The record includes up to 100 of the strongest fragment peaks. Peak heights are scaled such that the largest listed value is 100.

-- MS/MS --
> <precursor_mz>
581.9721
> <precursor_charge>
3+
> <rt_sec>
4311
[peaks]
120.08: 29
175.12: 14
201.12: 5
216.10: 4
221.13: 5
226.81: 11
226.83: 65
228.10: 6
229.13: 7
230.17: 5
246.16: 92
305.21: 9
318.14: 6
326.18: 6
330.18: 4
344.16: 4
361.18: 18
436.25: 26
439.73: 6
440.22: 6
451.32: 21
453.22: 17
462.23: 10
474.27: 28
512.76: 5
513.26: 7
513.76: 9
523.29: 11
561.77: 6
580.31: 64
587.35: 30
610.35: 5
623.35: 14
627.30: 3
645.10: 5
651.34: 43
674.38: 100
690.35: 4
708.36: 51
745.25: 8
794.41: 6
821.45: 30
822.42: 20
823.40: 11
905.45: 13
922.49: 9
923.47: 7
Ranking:
* (tmtpro)-MSGAGNTFSLIDAR (prob. 99%)
Modified residues: a TMTpro tag on the N-terminus
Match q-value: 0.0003
Source protein: Diaminopimelate epimerase (dapF, Q6MRN0)
Location: 12-25
Taxon: Bdellovibrio bacteriovorus
Neutral mass: 1742.894 Da
Order not shown by the fragments: none
Peak assignments:
  120.08 imm. F
  175.12 y1
  201.12 int(SL)
  216.10 int(NT)
  229.13 y2-NH3
  246.16 y2
  305.21 cleaved tag
  344.16 y3-NH3
  361.18 y3
  436.25 b1
  474.27 y4
  523.29 b2
  580.31 b3
  587.35 y5
  623.35 a4
  651.34 b4
  674.38 y6
  690.35 b5-H2O
  708.36 b5
  821.45 y7
  905.45 b7-H2O
  922.49 y8

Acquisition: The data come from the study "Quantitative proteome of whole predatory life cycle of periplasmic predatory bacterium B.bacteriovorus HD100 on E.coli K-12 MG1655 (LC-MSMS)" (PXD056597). Sampled organism(s): Bdellovibrio bacteriovorus HD100. Sample details: strain: HD100 and K-12 MG1655; material: cell pellet; genotype: wild type; medium: Ca/HEPES buffer. Cleaved with trypsin. The mass spectrometer used for acquisition was Orbitrap Fusion Lumos.